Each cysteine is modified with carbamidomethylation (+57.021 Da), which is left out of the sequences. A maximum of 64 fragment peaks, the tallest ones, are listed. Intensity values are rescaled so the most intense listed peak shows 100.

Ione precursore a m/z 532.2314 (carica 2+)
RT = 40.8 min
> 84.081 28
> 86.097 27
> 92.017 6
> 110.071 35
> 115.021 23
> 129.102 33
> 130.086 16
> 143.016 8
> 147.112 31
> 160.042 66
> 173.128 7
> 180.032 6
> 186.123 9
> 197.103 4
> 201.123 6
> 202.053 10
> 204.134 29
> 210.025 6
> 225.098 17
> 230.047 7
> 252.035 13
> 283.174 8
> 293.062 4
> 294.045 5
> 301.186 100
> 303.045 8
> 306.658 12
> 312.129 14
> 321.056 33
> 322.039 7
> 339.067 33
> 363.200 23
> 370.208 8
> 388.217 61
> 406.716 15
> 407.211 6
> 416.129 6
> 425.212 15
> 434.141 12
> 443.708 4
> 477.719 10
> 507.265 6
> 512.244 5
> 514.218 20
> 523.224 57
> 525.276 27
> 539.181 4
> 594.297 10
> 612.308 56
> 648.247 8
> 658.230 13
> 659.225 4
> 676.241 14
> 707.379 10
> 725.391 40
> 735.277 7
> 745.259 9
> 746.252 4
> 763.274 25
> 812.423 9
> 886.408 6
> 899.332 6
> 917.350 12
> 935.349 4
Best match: [Acetyl]-M[Oxidation]NCLEGPGK, 0.90
PTMs: acetylation on the N-terminus and oxidation on M1
Monoisotopic mass: 1062.4474 Da
Matched intensity: 36%
Cleavages seen: 3 of 8
Measured neutral mass: 1062.448 Da
Order not shown by the fragments: M1-G6
Marked peaks:
mz,ion
147.112,y1
204.134,y2
301.186,y3
763.274,b6
917.350,b8
129.102,y1-H2O
130.086,y1-NH3
186.123,y2-H2O
283.174,y3-H2O
745.259,b6-H2O
746.252,b6-NH3
899.332,b8-H2O
735.277,a6
523.224,prec-H2O(2+)
84.081,imm. K-NH3
86.097,imm. L/I

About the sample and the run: Species in the dataset: Homo sapiens and Mus musculus. Digest: trypsin. Analysis was carried out on Q Exactive.